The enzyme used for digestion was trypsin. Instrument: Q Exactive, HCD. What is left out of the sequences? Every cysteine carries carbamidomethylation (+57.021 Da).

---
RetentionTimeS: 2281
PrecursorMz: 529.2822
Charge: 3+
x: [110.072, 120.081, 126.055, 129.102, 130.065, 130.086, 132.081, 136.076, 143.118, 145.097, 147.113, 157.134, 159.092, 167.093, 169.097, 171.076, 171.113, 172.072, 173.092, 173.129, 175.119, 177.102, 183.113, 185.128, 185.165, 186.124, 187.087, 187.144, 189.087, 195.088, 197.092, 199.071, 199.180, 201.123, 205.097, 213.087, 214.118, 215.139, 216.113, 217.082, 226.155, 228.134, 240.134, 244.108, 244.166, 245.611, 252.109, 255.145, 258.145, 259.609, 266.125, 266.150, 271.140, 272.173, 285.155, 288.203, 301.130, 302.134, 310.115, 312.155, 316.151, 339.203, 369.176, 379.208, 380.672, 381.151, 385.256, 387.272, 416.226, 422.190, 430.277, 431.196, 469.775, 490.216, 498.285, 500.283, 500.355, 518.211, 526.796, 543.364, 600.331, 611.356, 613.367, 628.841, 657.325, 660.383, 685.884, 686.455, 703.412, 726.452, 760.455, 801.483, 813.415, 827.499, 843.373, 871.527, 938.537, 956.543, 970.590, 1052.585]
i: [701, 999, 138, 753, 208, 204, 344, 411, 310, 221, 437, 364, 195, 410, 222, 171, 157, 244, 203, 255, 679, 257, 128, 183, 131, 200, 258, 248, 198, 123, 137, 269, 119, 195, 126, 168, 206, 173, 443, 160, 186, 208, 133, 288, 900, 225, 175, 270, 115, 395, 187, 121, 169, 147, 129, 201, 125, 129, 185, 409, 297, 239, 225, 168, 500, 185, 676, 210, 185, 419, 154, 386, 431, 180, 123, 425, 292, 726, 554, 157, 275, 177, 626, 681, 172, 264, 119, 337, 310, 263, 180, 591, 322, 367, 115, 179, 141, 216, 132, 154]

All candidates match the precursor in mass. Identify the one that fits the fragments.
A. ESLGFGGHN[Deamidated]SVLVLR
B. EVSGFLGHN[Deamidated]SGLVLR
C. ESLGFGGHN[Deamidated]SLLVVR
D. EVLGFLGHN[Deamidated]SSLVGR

A
b and y ions matched to peaks: 14 for A, 5 for B, 11 for C and 1 for D.

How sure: high
Identified fragments: 175.119 -> y(1) | 288.203 -> y(2) | 387.272 -> y(3) | 500.355 -> y(4) | 686.455 -> y(6) | 801.483 -> y(7) | 938.537 -> y(8) | 469.775 -> y(8)^2+ | 498.285 -> y(9)^2+ | 1052.585 -> y(10) | 526.796 -> y(10)^2+ | 600.331 -> y(11)^2+ | 628.841 -> y(12)^2+ | 217.082 -> b(2) | 199.071 -> b(2)-H2O | 312.155 -> b(3)-H2O | 369.176 -> b(4)-H2O | 189.087 -> a(2) | 240.134 -> internal-SLG-H2O | 252.109 -> internal-GGH | 258.145 -> internal-SLG | 302.134 -> internal-N[Deamidated]SV | 310.115 -> internal-GHN[Deamidated] | 110.072 -> immonium H | 120.081 -> immonium F